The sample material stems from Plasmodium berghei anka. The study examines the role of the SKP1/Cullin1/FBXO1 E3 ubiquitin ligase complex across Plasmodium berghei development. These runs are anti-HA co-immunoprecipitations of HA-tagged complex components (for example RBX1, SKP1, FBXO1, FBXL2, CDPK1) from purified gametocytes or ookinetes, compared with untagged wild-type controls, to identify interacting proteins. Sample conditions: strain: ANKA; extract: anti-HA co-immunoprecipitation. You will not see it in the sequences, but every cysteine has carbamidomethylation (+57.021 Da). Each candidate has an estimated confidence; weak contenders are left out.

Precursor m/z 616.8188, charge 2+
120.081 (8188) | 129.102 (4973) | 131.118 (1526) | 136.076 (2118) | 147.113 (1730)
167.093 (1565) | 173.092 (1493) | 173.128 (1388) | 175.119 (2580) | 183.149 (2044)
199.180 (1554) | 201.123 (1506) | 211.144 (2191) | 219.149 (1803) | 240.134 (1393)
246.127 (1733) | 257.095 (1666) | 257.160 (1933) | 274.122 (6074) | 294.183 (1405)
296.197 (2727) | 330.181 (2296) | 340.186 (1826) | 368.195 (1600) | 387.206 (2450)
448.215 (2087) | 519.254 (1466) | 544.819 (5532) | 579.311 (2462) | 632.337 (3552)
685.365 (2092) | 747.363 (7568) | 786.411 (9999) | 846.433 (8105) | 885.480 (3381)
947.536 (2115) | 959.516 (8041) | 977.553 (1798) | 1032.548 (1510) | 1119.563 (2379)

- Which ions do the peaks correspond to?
  175.119 = y1+; 246.127 = a2+; 274.122 = b2+; 387.206 = b3+; 448.215 = y4+; 519.254 = y5+; 632.337 = y6+; 747.363 = y7+; 846.433 = y8+; 959.516 = y9+

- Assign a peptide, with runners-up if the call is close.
  LCLVDLAGSER
Estimated probability: 0.99

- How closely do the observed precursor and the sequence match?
  The computed m/z is 616.8188; the error is therefore 0.0 ppm.

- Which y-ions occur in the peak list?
  y1, y4, y5, y6, y7, y8 and y9.

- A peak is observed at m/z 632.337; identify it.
  For m/z 632.337, the assignment is y6+: the last 6 residues (LAGSER), charge 1+.